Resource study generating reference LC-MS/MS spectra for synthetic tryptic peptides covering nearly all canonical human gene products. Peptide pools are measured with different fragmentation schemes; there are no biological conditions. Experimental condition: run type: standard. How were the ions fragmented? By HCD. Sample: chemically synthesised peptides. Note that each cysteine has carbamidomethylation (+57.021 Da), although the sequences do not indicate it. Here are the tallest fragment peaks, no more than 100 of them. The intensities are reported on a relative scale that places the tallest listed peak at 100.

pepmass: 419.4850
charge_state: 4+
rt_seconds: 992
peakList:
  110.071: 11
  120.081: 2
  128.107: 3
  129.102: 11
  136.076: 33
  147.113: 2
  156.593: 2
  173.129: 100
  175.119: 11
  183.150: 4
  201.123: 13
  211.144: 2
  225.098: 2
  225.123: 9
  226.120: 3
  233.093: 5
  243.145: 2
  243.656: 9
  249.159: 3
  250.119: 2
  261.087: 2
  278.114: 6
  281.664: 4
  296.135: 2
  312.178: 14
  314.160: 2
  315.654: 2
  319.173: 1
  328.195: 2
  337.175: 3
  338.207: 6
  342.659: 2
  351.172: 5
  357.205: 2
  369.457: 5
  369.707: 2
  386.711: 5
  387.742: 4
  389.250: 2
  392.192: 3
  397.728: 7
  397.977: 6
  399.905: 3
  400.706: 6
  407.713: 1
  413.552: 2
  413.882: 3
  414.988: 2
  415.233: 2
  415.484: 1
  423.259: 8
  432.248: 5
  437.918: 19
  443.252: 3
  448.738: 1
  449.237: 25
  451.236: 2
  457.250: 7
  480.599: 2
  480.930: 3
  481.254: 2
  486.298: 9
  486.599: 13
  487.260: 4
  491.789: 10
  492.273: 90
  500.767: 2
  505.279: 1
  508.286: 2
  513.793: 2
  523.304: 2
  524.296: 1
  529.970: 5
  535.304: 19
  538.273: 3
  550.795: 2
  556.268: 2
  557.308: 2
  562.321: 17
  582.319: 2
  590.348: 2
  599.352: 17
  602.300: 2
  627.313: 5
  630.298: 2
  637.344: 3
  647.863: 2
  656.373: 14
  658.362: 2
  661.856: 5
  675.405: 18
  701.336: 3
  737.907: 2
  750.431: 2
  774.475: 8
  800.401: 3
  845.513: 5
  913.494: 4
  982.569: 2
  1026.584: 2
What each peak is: 110.071: imm(H); 136.076: imm(Y); 156.593: y(2)++; 173.129: a(2); 175.119: y(1); 201.123: b(2); 225.098: internal SH; 225.123: y(3)++; 243.145: internal NK; 250.119: internal YN-CO; 278.114: internal YN; 281.664: y(4)++; 296.135: internal SHA; 312.178: y(2); 328.195: y(8)+++; 338.207: y(5)++; 357.205: y(9)+++; 369.457: y(12)++++; 369.707: y(12)++++ isotope; 387.742: y(6)++; 397.728: y(13)++++; 397.977: y(13)++++ isotope; 399.905: y(10)+++; 415.233: parent-NH3++++; 415.484: parent-NH3++++ isotope; 423.259: y(7)++; 437.918: y(11)+++; 449.237: y(3); 491.789: y(8)++; 492.273: y(12)+++; 500.767: b(9)++; 529.970: y(13)+++; 535.304: y(9)++; 557.308: b(10)++; 562.321: y(4); 590.348: y(10)-H2O++; 599.352: y(10)++; 647.863: y(11)-NH3++; 656.373: y(11)++; 675.405: y(5); 737.907: y(12)++; 774.475: y(6); 845.513: y(7); 982.569: y(8)
Suggested sequence: SLYNKSHAVLIHHR [high, 99%]
Formula: C75H119N25O19
Monoisotopic mass: 1673.9114 Da
Precursor error: -0.3 ppm
Share of listed intensity explained: 74%
Precursor neutral mass: 1673.911 Da
Residues the ladder does not order: none